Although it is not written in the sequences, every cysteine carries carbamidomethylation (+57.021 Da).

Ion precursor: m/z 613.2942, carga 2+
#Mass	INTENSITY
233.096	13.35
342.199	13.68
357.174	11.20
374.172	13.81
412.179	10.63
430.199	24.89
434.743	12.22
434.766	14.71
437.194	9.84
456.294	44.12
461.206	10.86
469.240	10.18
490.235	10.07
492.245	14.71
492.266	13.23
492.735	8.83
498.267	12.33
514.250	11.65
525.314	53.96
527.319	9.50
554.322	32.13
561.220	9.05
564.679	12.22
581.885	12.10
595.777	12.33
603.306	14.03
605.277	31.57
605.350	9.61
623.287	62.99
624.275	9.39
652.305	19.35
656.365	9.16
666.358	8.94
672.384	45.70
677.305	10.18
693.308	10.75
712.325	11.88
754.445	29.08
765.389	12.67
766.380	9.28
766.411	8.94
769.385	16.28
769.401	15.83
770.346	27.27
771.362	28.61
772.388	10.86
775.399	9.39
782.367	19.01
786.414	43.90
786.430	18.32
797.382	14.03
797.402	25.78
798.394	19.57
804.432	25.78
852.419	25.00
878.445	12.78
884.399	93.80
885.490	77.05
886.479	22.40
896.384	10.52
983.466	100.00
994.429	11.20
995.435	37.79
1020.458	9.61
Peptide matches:
1. EIVNFS[Phospho]PIAR	0.99
Molecular formula: C52H85N14O18P | Calculated monoisotopic mass: 1224.5904 Da | Error: -13.5 ppm | Intensity explained: 44% | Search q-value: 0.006 | Source protein: Mitogen-activated protein kinase 13 (MAPK13, O15264) | Location: 345-354 | Protein's organism: Homo sapiens | Order not shown by the fragments: E1-I2, P7-R10
Explained peaks: 342.20 -> b3 | 456.29 -> y4 | 492.25 -> y8^2+ | 525.31 -> y5-98 | 603.31 -> b5 | 605.28 -> y5-18 | 623.29 -> y5 | 672.38 -> y6-98 | 769.39 -> b7-98 | 770.35 -> y6 | 786.43 -> y7-98 | 884.40 -> y7 | 885.49 -> y8-98 | 983.47 -> y8

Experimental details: The sample originates from Homo sapiens. Enzyme used for proteolysis: trypsin. Mass spectrometer: autoflex.